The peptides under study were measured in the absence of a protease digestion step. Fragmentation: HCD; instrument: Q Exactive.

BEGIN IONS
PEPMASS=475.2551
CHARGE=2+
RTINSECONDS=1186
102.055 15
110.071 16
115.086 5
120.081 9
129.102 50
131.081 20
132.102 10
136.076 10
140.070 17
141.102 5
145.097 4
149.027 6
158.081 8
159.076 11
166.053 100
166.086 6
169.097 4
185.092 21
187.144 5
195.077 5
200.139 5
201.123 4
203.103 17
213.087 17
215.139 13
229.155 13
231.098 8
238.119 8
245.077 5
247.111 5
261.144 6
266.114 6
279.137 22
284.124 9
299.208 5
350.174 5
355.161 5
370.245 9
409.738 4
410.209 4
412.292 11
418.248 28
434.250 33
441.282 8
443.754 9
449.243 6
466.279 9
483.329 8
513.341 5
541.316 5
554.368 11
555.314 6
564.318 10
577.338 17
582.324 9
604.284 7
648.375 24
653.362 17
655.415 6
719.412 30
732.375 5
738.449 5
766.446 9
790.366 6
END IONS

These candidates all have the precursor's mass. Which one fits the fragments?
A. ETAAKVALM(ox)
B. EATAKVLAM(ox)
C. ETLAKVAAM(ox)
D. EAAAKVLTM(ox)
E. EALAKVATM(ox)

Choice A (ETAAKVALM(ox)).

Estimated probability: 99%
Annotated peaks: 166.053 [y1], 279.137 [y2], 350.174 [y3], 449.243 [y4], 577.338 [y5], 648.375 [y6], 719.412 [y7], 231.098 [b2], 215.139 [y2-CH4SO], 513.341 [y5-CH4SO], 655.415 [y7-CH4SO], 213.087 [b2-H2O], 284.124 [b3-H2O], 355.161 [b4-H2O], 582.324 [b6-H2O], 653.362 [b7-H2O], 766.446 [b8-H2O], 102.055 [a1], 203.103 [a2], 299.208 [internal AKV], 370.245 [internal AAKV], 412.292 [internal KVAL]